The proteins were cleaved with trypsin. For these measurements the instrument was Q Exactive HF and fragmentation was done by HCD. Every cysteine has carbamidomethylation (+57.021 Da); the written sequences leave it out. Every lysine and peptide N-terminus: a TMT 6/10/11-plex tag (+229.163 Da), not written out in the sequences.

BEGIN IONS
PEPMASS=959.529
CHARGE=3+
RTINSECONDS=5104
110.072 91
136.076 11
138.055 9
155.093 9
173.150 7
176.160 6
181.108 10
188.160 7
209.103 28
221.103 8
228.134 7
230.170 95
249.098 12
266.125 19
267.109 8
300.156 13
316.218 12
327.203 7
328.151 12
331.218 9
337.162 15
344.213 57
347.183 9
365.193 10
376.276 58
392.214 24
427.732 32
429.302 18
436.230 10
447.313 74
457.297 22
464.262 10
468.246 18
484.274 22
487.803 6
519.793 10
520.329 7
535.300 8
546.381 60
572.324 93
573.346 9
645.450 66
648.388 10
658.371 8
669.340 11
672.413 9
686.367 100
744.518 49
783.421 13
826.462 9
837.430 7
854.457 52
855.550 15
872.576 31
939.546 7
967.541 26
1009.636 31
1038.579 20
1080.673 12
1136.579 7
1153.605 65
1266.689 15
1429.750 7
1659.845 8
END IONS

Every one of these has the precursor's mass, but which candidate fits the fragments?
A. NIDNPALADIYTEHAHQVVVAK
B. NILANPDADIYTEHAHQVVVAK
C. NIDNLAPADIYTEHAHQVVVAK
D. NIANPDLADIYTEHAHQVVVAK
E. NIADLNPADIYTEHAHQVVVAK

A
Matches among the b and y ions: 20 for A, 16 for B, 18 for C, 17 for D and 16 for E.

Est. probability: 99%
Peaks accounted for:
b4	686.367
cleaved tag	230.170
b3	572.324
Imm-H	110.072
y2	447.313
y4	645.450
b9	1153.605
y3	546.381
y1	376.276
b1	344.213
b6	854.457
y5	744.518
y6	872.576
y7	1009.636
internal HA	209.103
b7	967.541
b2	457.297
b8	1038.579
internal HQ	266.125
internal PALAD	468.246
a2	429.302
y6-NH3	855.550
internal AHQ	337.162
b10	1266.689
internal LAD	300.156
b5	783.421
a1	316.218
y8	1080.673
internal EH-H2O	249.098
Imm-Y	136.076
b4-NH3	669.340
internal HQVV	464.262
internal AHQV	436.230
internal HQV	365.193
internal HA-CO	181.108
a6	826.462
internal EH	267.109
a4	658.371
b13	1659.845
a7	939.546
b9-NH3	1136.579
b11	1429.750
b6-NH3	837.430
internal QVV	327.203
internal QV	228.134